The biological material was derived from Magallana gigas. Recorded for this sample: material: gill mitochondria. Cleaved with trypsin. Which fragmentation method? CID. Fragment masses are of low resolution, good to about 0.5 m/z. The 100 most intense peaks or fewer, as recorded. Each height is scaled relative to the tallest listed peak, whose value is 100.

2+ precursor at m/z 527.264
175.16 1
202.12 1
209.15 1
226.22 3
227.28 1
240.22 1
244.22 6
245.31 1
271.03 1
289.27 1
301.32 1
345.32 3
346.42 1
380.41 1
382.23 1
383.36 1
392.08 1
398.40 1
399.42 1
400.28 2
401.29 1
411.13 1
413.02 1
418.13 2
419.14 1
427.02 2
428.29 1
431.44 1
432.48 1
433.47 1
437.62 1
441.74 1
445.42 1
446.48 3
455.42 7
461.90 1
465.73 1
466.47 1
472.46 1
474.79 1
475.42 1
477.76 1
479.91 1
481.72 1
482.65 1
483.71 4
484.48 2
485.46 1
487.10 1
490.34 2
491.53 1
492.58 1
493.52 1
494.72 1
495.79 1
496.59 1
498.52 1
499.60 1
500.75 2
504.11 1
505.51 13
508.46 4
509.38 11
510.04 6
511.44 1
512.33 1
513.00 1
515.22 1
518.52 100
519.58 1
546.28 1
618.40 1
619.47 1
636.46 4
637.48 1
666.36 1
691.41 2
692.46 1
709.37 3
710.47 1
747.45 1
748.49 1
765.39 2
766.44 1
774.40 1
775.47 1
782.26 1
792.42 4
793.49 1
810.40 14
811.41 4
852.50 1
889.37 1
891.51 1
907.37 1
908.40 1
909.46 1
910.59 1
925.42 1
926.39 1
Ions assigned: 518.52 [parent-H2O++] | 810.40 [b8] | 455.42 [y8++] | 244.22 [y2] | 811.41 [b8 M+1] | 508.46 [y4] | 483.71 [y9++] | 636.46 [y5] | 792.42 [b8-H2O] | 709.37 [b7] | 226.22 [y2-H2O] | 345.32 [y3] | 400.28 [b5-H2O] | 418.13 [b5] | 765.39 [y6] | 490.34 [y4-H2O] | 691.41 [b7-H2O] | 766.44 [y6 M+1] | 793.49 [b8-H2O M+1] | 637.48 [y5 M+1] | 710.47 [b7 M+1] | 692.46 [b7-H2O M+1] | 419.14 [b5 M+1] | 401.29 [b5-H2O M+1]
Likeliest peptide: SGGSEKYTPK
Certainty: 99%
Calculated mass: 1052.5138 Da
Matched intensity: 69%
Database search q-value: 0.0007
Observed mass: 1052.513 Da
Order taken from the database: G3-S4, P9-K10